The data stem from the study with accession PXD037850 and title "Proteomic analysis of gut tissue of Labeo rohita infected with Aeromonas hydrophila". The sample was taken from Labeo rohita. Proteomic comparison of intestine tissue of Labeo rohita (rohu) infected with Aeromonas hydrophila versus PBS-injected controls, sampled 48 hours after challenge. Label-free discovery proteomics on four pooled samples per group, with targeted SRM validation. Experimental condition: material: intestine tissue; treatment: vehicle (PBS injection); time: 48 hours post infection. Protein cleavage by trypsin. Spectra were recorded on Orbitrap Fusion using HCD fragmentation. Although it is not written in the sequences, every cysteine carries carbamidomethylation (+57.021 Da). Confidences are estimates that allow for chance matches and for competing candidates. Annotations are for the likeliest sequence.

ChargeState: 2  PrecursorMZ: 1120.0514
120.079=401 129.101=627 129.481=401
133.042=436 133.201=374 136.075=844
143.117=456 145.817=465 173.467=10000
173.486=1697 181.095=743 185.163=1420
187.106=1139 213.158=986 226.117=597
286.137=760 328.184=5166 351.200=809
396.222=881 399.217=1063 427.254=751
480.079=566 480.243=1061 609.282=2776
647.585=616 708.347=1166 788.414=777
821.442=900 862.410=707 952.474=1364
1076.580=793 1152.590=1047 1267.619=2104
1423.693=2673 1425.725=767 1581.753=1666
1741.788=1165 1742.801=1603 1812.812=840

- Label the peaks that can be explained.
  * 351.200 = y3 +GFK
* 480.243 = y4 +E
* 609.282 = y5 +E
* 708.347 = y6 +V
* 821.442 = y7 +L
* 952.474 = y8 +M
* 1152.590 = y10 +SI
* 1267.619 = y11 +D
* 1423.693 = y13 +GV
* 1581.753 = y15 +GT
* 1741.788 = y16 +C
* 1812.812 = y17 +A
* 213.158 = b2 +VL
* 328.184 = b3 +D
* 427.254 = b4 +V
* 129.101 = y1-H2O
* 862.410 = y16-H2O^2
* 185.163 = a2
* 286.137 = internal DVA
* 120.079 = immonium F
* 133.042 = immonium C(cam)
* 1742.801 = y16+i

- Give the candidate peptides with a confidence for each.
  VLDVACGTGVDSIMLVEEGFK [99%]

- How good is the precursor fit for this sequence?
  m/z calculated: 1120.0529. Resulting error: -1.3 ppm.

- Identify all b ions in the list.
  b2, b3 and b4.

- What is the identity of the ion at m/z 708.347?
  m/z: 708.347 | Ion: y6 | Description: the last 6 residues (VEEGFK), charge 1+

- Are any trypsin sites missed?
  None were missed.